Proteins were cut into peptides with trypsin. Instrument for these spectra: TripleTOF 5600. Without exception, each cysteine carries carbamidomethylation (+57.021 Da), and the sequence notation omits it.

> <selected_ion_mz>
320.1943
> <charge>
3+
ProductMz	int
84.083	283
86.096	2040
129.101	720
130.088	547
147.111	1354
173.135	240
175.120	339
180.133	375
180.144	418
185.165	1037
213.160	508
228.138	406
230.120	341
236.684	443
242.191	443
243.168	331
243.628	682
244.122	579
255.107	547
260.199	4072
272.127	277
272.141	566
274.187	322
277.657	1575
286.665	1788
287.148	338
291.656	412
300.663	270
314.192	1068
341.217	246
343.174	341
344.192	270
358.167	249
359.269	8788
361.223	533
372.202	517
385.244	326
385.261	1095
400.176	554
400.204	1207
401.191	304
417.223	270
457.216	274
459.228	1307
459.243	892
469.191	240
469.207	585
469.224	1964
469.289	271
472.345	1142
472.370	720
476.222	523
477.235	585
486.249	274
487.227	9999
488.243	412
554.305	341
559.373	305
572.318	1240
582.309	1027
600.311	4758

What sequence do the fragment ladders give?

For the precursor at m/z 320.1943 in charge state 3+, the neutral mass is 957.561 Da.

y series, C-terminal residue first, counted from water plus a proton (19.018):
y1 147.111: +128.093 = K
y2 260.199: +113.088 = L/I
y3 359.269: +99.070 = V
y4 472.345: +113.076 = L/I
y5 559.373: +87.028 = S
Step from the last y ion to MH+: 399.20 = a gap of unknown composition

Reading the b ions from the N-terminus, with a proton (1.007) as the start:
b ion 343.174: +342.167 = maybe R + W; order not shown
b ion 487.227: +144.053 = maybe G + S; order not shown
b ion 600.311: +113.084 = L/I
The whole peptide (MH+ - H2O) lies 340.25 above the last b ion, matching a gap of unknown composition

Across the two ladders, b 343.174 to the complement of y 559.373: 57.03 = G

Sequence with mass gaps: <342.167>GSLVLK. Each L may be isoleucine.

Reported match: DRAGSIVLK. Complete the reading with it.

DRA weighs 342.165, for the gap of 342.167.
Calculated mass 957.561 Da; observed 957.561 Da.

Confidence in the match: high
Identified fragments: y1 = 147.111, y2 = 260.199, y3 = 359.269, y3(2+) = 180.133, y4 = 472.345, y5 = 559.373, b3 = 343.174, b5 = 487.227, b6 = 600.311, b6(2+) = 300.663, y1-H2O = 129.101, y1-NH3 = 130.088, y2-NH3 = 243.168, b2-NH3 = 255.107, b5-H2O = 469.224, b6-H2O = 582.309, b6-H2O(2+) = 291.656, a5 = 459.228, a6 = 572.318, precursor-H2O(3+) = 314.192, int(IV-CO) = 185.165, int(IV) = 213.160, int(RAGS) = 372.202, immonium L/I = 86.096